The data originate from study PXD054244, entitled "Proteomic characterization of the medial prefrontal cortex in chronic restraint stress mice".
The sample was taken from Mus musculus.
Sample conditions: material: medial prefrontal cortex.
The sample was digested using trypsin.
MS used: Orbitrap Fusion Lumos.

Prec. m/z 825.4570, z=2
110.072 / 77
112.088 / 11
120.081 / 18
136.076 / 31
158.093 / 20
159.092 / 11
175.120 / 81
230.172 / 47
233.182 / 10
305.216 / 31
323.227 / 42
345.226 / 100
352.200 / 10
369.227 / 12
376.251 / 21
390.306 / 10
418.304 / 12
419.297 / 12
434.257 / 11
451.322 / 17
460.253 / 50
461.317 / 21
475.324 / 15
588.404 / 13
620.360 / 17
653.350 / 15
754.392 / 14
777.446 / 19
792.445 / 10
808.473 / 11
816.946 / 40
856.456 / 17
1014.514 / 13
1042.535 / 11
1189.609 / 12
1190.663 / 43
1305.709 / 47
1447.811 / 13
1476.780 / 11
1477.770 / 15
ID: (tmtpro)-RFWPAIDDGLR
Est. probability: 0.90
Mods: a TMTpro tag on the N-terminus
Mass error: -0.9 ppm
Matched intensity: 50%
Measured neutral mass: 1648.899 Da
Peak assignments: {"175.120": "y1", "345.226": "y3", "460.253": "y4", "856.456": "y8", "1042.535": "y9", "1189.609": "y10", "461.317": "b1", "1190.663": "b7", "653.350": "b8²⁺", "158.093": "y1-NH3", "777.446": "b3-NH3", "816.946": "parent-NH3²⁺", "112.088": "imm(R-NH3)", "120.081": "imm(F)", "159.092": "imm(W)", "305.216": "cleaved tag"}